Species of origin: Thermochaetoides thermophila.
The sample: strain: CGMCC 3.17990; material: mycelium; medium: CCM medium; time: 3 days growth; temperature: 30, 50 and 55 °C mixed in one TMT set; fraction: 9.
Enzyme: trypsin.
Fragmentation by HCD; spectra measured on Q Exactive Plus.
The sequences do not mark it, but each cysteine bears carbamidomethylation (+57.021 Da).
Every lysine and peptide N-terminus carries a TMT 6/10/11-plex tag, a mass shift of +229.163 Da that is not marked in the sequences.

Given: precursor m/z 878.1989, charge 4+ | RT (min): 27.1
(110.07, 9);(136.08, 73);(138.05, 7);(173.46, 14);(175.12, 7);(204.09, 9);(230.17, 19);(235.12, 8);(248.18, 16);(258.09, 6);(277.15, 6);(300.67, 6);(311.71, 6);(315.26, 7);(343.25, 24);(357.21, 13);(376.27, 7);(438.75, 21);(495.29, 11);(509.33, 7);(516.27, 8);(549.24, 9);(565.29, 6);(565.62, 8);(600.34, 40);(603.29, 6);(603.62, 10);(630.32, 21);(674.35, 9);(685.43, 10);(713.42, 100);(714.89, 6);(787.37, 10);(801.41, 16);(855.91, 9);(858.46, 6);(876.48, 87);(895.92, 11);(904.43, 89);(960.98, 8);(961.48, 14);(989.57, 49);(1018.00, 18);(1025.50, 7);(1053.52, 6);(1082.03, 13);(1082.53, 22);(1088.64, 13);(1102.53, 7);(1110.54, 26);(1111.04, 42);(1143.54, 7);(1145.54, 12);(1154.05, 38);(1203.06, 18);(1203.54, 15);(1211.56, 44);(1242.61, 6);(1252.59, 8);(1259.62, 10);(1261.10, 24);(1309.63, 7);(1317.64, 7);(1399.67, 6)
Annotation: H immonium 110.07 | Y immonium 136.08 | y1 175.12 | intact tag 230.17 | int(PH) 235.12 | int(PC) 258.09 | int(IY) 277.15 | a1 315.26 | b1 343.25 | y4 516.27 | int(PHQAD) 549.24 | b3 600.34 | y15^3 603.29 | y15^3 M+1 603.62 | y10^2 630.32 | a4 685.43 | b4 713.42 | y13^2 787.37 | y6 801.41 | y14^2 855.91 | b5 876.48 | y15-17^2 895.92 | y15^2 904.43 | y16^2 960.98 | y16^2 M+1 961.48 | b6 989.57 | y17^2 1018.00 | y18^2 1053.52 | y19^2 1082.03 | y19^2 M+1 1082.53 | b7 1088.64 | y20^2 1110.54 | y20^2 M+1 1111.04 | y21-17^2 1145.54 | y21^2 1154.05 | y22-17^2 1203.06 | y22^2 1211.56 | y10-17 1242.61 | y23-17^2 1252.59 | y10 1259.62 | y23^2 1261.10 | y24^2 1317.64
Best candidate: LPCIYLVDSGGANLPHQADVFPDREHFGR (0.90)
Modifications: only the fixed ones
Monoisotopic mass: 3508.7513 Da
Precursor error: +4.3 ppm
Explained intensity: 83%
Cleavages seen: 19 of 28
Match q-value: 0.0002
Protein match: methylcrotonoyl-CoA carboxylase (CTHT_0013320, G0S1E6)
Observed mass: 3508.766 Da